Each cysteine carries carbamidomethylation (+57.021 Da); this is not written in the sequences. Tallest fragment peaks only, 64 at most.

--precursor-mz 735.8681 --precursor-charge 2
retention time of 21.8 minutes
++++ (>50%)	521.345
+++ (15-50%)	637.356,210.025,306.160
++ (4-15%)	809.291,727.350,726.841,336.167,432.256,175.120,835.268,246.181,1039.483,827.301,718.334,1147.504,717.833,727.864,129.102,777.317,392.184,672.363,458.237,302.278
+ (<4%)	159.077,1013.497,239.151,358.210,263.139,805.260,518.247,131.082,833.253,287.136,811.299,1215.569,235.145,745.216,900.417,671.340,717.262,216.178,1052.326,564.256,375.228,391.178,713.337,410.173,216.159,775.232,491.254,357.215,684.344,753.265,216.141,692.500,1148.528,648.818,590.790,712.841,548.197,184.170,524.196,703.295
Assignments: 175.120 [y1 +R], 432.256 [y4 +SVA], 684.344 [y6 +HD], 900.417 [y8 +SE], 1013.497 [y9 +I], 1215.569 [y11 +SD], 458.237 [b4], 1039.483 [b9], 648.818 [b12(2+) +SVA], 239.151 [b2-NH3], 727.350 [precursor-NH3(2+)]
Rank 1: VRSDISEHDSVAR, very likely, 90%
PTMs: none; Elemental formula: C59H99N21O23; Monoisotopic mass: 1469.7223 Da; Precursor error: -0.4 ppm; Matched intensity: 14%; Bond coverage: 6 of 12; Neutral mass: 1469.722 Da; Stretches of unproven order: V1-R2, S3-D4, S6-E7, H8-D9, S10-A12

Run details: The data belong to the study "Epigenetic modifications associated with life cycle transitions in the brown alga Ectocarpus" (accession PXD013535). Taxon: Ectocarpus siliculosus. Enzymatic digestion was performed using trypsin. The spectra come from Q Exactive HF-X, and fragmentation was by HCD.